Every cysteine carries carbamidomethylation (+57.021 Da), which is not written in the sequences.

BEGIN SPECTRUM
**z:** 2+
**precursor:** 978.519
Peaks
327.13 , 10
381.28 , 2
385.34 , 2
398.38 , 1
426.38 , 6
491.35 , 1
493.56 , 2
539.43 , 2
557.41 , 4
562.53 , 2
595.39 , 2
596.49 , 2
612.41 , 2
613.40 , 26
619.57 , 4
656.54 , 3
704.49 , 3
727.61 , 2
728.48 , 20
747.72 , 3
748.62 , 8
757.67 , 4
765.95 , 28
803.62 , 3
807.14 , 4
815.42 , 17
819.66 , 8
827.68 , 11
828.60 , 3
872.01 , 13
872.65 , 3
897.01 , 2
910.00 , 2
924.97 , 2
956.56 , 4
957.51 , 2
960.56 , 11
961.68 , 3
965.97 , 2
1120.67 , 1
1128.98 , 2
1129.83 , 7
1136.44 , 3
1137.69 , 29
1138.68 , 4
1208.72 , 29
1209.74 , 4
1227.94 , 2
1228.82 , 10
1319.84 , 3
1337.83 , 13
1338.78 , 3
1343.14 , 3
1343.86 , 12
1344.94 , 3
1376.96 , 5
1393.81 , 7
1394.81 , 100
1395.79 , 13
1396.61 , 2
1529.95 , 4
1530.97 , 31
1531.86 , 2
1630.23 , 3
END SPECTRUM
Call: VNIVK[+8.0142]GEAYFVDNNSLR[+10.0083]
Estimated probability: 99%
Mods: a heavy SILAC label on K5 and a heavy SILAC label on R17; Elemental formula: C74[13C]12H136N18[15N]6O27; Backbone bonds with an ion: 11 of 16; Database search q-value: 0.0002; Residues the ladder does not order: V1-N2, Y9-F10, S15-R17
Peak assignments:
385.34: y(3)
613.40: y(5)
728.48: y(6)
827.68: y(7)
1137.69: y(9)
1208.72: y(10)
1337.83: y(11)
1394.81: y(12)
1530.97: y(13)
765.95: y(13)++
815.42: y(14)++
872.01: y(15)++
426.38: b(4)
562.53: b(5)
619.57: b(6)
748.62: b(7)
819.66: b(8)
1129.83: b(10)
1228.82: b(11)
1343.86: b(12)
596.49: y(5)-NH3
956.56: y(8)-H2O
1120.67: y(9)-NH3
1319.84: y(11)-H2O
398.38: a(4)
828.60: y(7) iso1
957.51: y(8)-H2O iso1
1138.68: y(9) iso1
1209.74: y(10) iso1
1338.78: y(11) iso1
1344.94: b(12) iso1
1395.79: y(12) iso1
1531.86: y(13) iso1

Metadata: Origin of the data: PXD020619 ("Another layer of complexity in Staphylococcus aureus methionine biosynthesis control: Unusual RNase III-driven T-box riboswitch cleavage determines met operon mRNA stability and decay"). The sample was obtained from Staphylococcus aureus subsp. aureus str. Newman. Recorded for this sample: strain: Newman; material: cells; medium: chemically defined medium without methionine; treatment: methionine addition after methionine deprivation; dose: 10 mM methionine. The digesting enzyme was trypsin. Fragments were measured at unit resolution, so match them within 0.5 m/z.